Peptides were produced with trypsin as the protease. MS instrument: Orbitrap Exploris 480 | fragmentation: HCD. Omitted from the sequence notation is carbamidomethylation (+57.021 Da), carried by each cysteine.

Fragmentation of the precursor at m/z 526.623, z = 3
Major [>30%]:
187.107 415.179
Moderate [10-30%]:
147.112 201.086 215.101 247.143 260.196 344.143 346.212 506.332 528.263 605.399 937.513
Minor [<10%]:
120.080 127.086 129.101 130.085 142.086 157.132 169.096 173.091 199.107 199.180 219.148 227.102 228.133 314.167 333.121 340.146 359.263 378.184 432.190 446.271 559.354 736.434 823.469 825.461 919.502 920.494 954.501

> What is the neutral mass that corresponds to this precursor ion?
The value is 1576.847 Da, the product of (m/z − 1.00728) and 3.

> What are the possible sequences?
{"DVEAIINSMVFVIK": "near certain"}

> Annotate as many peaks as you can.
  120.080 immonium F
  129.101 y1-H2O
  130.085 y1-NH3
  147.112 y1
  173.091 int(EA-CO)
  187.107 a2
  201.086 int(EA)
  215.101 b2
  219.148 int(VF-CO)
  228.133 int(IN)
  247.143 int(VF)
  260.196 y2
  314.167 int(EAI)
  333.121 int(NSM)
  344.143 b3
  346.212 int(VFV)
  359.263 y3
  378.184 int(MVF)
  415.179 b4
  432.190 int(NSMV)
  506.332 y4
  528.263 b5
  605.399 y5
  736.434 y6
  823.469 y7
  919.502 y8-H2O
  920.494 y8-NH3
  937.513 y8

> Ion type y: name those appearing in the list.
y1, y2, y3, y4, y5, y6, y7 and y8.